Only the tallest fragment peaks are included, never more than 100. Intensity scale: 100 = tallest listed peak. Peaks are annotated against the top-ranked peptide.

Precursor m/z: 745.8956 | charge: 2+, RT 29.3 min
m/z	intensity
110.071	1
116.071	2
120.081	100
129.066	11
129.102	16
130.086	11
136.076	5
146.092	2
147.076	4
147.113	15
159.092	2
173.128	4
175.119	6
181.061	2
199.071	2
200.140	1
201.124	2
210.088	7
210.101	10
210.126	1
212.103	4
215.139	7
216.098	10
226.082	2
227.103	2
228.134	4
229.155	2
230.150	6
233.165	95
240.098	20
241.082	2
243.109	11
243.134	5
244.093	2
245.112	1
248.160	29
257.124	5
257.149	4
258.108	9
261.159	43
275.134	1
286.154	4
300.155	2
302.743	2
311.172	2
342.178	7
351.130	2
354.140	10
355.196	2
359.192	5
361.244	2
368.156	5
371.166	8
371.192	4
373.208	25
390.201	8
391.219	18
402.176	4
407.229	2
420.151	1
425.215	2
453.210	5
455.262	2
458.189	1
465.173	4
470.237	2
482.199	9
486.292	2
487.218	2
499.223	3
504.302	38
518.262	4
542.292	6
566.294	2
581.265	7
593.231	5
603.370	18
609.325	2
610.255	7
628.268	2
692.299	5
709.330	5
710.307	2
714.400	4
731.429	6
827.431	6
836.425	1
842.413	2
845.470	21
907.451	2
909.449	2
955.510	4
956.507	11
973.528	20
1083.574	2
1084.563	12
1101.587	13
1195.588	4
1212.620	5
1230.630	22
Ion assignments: {"y1 +K": 147.113, "y2 +T": 248.160, "y3 +E[Methyl]": 391.219, "y4 +L": 504.302, "y5 +V": 603.370, "y6 +Q": 731.429, "y7 +N": 845.470, "y8 +Q": 973.528, "y9 +Q": 1101.587, "y10 +E": 1230.630, "b2 +FL": 261.159, "b3 +E": 390.201, "b4 +Q": 518.262, "y1-H2O": 129.102, "y1-NH3": 130.086, "y2-H2O": 230.150, "y3-H2O": 373.208, "y4-H2O": 486.292, "y6-NH3": 714.400, "y8-H2O": 955.510, "y8-NH3": 956.507, "y9-H2O": 1083.574, "y9-NH3": 1084.563, "y9-H2O^2": 542.292, "y10-H2O": 1212.620, "a2": 233.165, "internal-QV-CO": 200.140, "internal-LE-CO": 215.139, "internal-E[Methyl]T-H2O": 227.103, "internal-QV": 228.134, "internal-LE[Methyl]-CO": 229.155, "internal-EQ-H2O": 240.098, "internal-QN": 243.109, "internal-LE": 243.134, "internal-E[Methyl]T": 245.112, "internal-QQ": 257.124, "internal-LE[Methyl]": 257.149, "internal-EQ": 258.108, "internal-NQV": 342.178, "internal-QQN": 371.166, "internal-LEQ": 371.192, "internal-NQVL": 455.262, "internal-QNQV": 470.237, "internal-QQNQ": 499.223, "imm(F)": 120.081}
Leading candidate: FLEQQNQVLE[Methyl]TK
Assignment confidence: high
Next best: none found
Intensity explained: 76%
Neutral mass: 1489.777 Da

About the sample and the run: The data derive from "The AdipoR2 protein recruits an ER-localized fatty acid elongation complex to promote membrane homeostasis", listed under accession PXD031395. Species in the dataset: Caenorhabditis elegans and Homo sapiens. Sample details: strain: HEK293; material: cells; genotype: HA::AdipoR2 stable expression; extract: anti-HA immunoprecipitate; method: Q Exactive HF, HCD. For digestion, trypsin was used. Fragmentation = HCD.